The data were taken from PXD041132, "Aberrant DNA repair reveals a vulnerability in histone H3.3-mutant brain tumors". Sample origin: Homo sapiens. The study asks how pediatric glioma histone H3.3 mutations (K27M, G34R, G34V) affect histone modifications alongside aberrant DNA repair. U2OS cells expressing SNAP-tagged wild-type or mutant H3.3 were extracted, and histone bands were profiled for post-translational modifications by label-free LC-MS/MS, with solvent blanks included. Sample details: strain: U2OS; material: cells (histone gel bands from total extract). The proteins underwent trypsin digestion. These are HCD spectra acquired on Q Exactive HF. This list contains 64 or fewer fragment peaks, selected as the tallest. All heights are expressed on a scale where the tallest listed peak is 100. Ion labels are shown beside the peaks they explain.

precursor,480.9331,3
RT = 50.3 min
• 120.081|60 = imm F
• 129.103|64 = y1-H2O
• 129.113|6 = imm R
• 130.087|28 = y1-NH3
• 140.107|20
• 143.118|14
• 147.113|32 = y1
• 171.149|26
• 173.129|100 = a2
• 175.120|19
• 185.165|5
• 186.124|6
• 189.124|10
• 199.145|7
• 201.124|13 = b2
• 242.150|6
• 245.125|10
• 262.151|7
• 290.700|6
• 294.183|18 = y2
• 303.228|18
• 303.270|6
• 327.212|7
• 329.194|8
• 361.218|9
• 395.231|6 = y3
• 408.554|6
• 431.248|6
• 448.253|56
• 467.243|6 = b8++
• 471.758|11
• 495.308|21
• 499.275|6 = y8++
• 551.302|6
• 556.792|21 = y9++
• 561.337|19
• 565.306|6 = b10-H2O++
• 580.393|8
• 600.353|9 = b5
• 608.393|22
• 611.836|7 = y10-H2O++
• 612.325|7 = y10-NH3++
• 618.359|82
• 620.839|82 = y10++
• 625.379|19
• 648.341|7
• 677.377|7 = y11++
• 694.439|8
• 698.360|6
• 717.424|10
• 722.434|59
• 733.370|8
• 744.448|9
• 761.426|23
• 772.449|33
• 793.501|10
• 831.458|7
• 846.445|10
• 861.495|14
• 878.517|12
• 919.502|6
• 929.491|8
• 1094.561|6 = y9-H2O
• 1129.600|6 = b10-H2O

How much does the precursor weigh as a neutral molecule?
1439.777 Da, the result of (m/z minus 1.00728) times 3.

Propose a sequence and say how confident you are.
SLKDRGFELTFK (confidence 99%)

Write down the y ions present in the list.
y1, y2, y3, y8, y9, y10 and y11.